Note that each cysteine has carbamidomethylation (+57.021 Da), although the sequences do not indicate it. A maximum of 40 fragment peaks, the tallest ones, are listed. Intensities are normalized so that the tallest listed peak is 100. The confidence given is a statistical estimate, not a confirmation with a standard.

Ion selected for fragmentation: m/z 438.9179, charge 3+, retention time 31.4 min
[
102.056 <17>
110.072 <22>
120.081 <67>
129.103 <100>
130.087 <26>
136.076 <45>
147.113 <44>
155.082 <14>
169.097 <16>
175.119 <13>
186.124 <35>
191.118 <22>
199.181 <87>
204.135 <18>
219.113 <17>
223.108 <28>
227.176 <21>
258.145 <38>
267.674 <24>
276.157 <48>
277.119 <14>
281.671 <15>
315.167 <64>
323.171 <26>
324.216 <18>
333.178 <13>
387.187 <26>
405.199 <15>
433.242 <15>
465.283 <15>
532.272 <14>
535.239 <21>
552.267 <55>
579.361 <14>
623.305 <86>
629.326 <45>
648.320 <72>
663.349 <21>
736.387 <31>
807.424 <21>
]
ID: KKPGPALAFEEK (firm)
PTMs: none; Matched intensity: 61%; Cleavages seen: 8 of 11; Source protein: Ataxin-7-like protein 2 (ATXN7L2, Q5T6C5); Location: 702-713; Organism: Homo sapiens
Assignments:
Imm-E: 102.06
Imm-F: 120.08
b2++: 129.10
y1-NH3+: 130.09
y1+: 147.11
int. PG: 155.08
int. PA: 169.10
int. AF-CO: 191.12
int. AF: 219.11
y2-H2O+: 258.15
y2+: 276.16
int. FE: 277.12
b6-NH3++: 281.67
int. PGPA: 323.17
y3-H2O+: 387.19
y3+: 405.20
precursor-NH3+++: 433.24
y4-NH3+: 535.24
y4+: 552.27
b6+: 579.36
y5+: 623.31
int. PALAFE: 629.33
y6+: 736.39
y7+: 807.42

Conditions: Source organism: Homo sapiens. Conditions of this sample: method: label-free. Enzyme: trypsin. MS2 fragmentation method: HCD.